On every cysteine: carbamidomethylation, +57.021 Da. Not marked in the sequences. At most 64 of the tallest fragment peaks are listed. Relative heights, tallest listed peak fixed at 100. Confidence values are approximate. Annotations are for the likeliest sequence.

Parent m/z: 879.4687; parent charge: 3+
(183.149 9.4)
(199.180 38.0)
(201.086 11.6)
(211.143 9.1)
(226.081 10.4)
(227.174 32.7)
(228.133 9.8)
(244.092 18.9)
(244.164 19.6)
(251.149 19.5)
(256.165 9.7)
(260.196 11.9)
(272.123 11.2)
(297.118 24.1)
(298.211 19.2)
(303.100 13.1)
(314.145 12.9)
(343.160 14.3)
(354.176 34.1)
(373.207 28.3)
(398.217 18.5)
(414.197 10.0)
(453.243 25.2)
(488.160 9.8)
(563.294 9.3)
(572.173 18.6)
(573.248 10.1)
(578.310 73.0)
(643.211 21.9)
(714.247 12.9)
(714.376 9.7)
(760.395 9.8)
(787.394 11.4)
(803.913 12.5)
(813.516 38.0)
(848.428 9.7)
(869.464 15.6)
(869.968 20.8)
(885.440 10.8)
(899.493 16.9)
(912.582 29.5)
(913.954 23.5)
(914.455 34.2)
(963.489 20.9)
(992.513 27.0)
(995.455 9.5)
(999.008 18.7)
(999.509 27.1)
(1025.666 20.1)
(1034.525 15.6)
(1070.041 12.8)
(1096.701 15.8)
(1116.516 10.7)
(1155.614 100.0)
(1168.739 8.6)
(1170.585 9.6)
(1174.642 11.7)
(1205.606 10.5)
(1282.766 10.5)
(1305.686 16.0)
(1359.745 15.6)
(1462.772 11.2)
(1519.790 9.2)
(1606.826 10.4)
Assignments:
a2 199.180
y18^2+ isotope 914.455
b2 227.174
y20^2+ isotope 999.509
y9 992.513
y18^2+ 913.954
y19^2+ 963.489
b3 298.211
y20^2+ 999.008
y21^2+ 1034.525
internal AAEA 343.160
y22^2+ 1070.041
y16^2+ 803.913
y14 1462.772
internal AAE 272.123
y17^2+ 885.440
y25^2+ 1205.606
y16 1606.826
internal AVG 228.133
y15^2+ 760.395
internal LAA 256.165
y15 1519.790
Best candidate: LLAAEAAAVGYSGPGTSKPLSAFQAMK (0.90)
Formula: C118H190N30O36S
Theoretical neutral mass: 2635.3680 Da
Error: +6.2 ppm
Intensity explained: 32%
Cleavages seen: 12 of 26
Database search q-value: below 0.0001
Protein match: Desmoplakin b (LOC115591463, A0A671W225)
Position in protein: 1576-1602

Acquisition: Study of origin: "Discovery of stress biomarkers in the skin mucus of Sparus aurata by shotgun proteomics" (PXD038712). The specimen is from Sparus aurata. Sample details: material: skin mucus; treatment: hypoxia. The sample was digested using trypsin. Acquired on Q Exactive.